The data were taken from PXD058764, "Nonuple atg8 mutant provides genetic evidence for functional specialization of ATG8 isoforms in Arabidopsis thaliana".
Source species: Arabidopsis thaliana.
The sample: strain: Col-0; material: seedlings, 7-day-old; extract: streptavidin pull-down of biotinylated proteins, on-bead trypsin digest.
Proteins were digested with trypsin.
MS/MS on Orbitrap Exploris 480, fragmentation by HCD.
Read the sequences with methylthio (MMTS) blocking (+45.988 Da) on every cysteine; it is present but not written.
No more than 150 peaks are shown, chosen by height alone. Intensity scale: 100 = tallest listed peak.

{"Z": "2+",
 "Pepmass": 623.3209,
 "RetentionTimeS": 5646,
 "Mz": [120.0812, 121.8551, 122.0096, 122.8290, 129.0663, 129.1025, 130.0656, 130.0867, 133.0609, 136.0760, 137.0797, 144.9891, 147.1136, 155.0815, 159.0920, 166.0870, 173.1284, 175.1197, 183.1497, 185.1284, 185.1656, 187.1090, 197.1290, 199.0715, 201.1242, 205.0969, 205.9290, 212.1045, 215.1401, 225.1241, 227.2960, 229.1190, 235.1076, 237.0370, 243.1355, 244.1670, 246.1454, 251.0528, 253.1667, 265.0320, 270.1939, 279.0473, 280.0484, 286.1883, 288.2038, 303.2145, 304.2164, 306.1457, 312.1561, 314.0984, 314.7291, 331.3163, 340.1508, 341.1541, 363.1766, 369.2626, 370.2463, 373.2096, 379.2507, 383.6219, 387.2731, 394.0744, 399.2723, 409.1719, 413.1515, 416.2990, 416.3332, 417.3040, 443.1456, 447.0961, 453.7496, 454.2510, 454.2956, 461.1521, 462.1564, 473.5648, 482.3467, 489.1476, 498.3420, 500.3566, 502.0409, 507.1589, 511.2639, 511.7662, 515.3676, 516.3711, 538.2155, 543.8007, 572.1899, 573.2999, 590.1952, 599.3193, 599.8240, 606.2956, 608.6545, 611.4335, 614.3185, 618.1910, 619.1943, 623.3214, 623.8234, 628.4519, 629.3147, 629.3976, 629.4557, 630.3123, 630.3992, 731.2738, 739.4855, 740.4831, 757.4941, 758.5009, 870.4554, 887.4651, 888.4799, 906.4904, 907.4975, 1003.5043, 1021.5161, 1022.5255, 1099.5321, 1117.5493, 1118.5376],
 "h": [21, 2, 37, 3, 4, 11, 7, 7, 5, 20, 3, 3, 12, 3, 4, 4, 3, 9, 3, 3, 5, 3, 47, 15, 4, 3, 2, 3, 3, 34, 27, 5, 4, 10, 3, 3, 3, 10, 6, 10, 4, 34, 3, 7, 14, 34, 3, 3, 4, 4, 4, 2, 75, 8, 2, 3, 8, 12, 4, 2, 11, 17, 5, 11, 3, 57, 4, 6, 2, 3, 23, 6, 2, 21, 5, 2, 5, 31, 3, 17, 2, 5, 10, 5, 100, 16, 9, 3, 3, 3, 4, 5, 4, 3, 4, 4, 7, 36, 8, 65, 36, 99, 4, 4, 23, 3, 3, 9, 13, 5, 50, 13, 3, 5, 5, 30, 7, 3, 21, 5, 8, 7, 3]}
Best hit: [Gln->pyro-Glu]-QLDCELVIRK
Chance of being right: 50%
Other possibilities: [Gln->pyro-Glu]-QLDCEIVIRK - 50%
Neutral mass: 1244.627 Da
Labelled peaks, taking the likeliest candidate:
147.1136	y1
303.2145	y2
416.2990	y3
515.3676	y4
628.4519	y5
314.7291	y5^2+
757.4941	y6
379.2507	y6^2+
906.4904	y7
453.7496	y7^2+
1021.5161	y8
511.2639	y8^2+
225.1241	b2
340.1508	b3
489.1476	b4
618.1910	b5
731.2738	b6
1099.5321	b9
129.1025	y1-18
130.0867	y1-17
286.1883	y2-17
399.2723	y3-17
498.3420	y4-17
739.4855	y6-18
370.2463	y6-18^2+
888.4799	y7-18
1003.5043	y8-18
197.1290	a2
312.1561	a3
461.1521	a4
590.1952	a5
614.3185	parent-18^2+
623.3214	parent^2+
201.1242	internal LD-28
215.1401	internal EL-28
229.1190	internal LD
237.0370	internal DC-28
243.1355	internal EL
251.0528	internal CE-28
265.0320	internal DC
270.1939	internal IR
279.0473	internal CE
369.2626	internal VIR
394.0744	internal DCE
482.3467	internal LVIR
507.1589	internal LDCE
280.0484	internal CE isotope
304.2164	y2 isotope
341.1541	b3 isotope
417.3040	y3 isotope
454.2510	y7^2+ isotope
462.1564	a4 isotope
511.7662	y8^2+ isotope
516.3711	y4 isotope
619.1943	b5 isotope
623.8234	parent^2+ isotope
629.4557	y5 isotope
740.4831	y6-18 isotope
758.5009	y6 isotope
907.4975	y7 isotope
1022.5255	y8 isotope